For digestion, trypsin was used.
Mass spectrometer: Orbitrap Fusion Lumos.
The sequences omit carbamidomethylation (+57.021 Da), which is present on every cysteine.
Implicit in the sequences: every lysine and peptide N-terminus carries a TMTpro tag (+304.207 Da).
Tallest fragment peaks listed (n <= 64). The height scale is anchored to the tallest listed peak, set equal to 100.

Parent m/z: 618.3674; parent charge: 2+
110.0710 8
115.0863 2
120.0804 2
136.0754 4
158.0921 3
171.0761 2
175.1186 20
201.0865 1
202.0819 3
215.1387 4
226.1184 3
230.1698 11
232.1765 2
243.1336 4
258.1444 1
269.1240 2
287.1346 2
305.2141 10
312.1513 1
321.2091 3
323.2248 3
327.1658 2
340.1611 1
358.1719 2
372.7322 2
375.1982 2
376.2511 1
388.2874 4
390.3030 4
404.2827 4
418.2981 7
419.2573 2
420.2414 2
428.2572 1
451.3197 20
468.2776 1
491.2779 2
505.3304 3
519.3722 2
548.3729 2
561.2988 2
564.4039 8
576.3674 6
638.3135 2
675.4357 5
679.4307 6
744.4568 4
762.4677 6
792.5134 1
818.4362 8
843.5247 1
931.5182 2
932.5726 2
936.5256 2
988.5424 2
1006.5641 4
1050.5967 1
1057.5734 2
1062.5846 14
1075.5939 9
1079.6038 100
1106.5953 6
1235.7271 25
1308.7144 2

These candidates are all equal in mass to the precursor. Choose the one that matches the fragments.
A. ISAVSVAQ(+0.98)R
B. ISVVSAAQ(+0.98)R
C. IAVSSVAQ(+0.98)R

The answer is A. Matching the b and y ions to the spectrum gives 10 for A, 6 for B and 8 for C.

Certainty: almost certain
Fragment assignments: precursor (1235.73), y1 (175.12), tag ion (305.21), y8 (818.44), b1 (418.30), b5 (762.47), b3 (576.37), b4 (675.44), b5-H2O (744.46), a1 (390.30), b2 (505.33), y1-NH3 (158.09), a3 (548.37), y3-NH3 (358.17), y5 (561.30), b7 (932.57), y3 (375.20), y2-NH3 (287.13), b6-H2O (843.52), int. SAV (258.14)